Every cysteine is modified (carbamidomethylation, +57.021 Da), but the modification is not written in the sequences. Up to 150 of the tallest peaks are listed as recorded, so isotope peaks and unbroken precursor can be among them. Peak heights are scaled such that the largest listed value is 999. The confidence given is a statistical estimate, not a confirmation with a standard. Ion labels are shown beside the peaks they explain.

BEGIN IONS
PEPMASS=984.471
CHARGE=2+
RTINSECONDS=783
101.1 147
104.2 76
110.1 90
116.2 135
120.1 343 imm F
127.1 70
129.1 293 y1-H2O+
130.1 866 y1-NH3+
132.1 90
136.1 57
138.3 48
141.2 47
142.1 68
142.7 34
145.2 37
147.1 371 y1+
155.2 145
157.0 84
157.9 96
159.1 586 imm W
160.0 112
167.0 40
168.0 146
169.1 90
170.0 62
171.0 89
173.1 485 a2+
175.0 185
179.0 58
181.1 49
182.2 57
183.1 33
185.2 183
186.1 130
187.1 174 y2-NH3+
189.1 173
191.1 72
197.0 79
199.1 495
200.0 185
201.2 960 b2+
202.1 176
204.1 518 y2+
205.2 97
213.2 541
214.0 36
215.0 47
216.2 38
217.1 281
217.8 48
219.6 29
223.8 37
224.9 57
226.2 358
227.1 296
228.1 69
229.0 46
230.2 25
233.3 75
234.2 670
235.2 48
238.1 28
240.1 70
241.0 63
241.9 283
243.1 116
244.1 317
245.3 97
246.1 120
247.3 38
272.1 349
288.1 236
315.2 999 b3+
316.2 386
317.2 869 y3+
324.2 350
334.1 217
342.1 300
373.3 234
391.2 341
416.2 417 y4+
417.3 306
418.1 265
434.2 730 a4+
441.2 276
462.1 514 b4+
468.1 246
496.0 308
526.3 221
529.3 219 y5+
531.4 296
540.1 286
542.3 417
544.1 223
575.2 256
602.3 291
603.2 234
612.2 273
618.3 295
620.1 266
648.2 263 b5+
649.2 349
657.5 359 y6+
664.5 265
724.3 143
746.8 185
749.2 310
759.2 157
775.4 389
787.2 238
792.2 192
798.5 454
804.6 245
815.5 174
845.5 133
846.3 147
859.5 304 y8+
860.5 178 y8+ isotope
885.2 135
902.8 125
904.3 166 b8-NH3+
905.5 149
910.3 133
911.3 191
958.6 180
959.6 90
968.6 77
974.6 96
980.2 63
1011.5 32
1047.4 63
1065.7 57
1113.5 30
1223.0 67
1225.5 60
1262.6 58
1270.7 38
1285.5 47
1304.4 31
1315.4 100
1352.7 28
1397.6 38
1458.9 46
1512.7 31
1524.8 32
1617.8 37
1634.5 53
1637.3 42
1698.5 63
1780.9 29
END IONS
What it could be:
1. AENFWTGDTSSDQLVLGK 0.99
Monoisotopic mass: 1966.9272 Da; Intensity explained: 32%; Backbone bonds with an ion: 11 of 17; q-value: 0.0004; Stretches of unproven order: A1-E2, T6-S10, S11-D12

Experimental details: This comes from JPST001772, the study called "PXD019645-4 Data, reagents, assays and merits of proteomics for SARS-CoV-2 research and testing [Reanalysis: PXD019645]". The digesting enzyme was trypsin. The peptides were measured on Orbitrap Fusion Lumos. The fragment scans are low resolution (about ±0.5 m/z).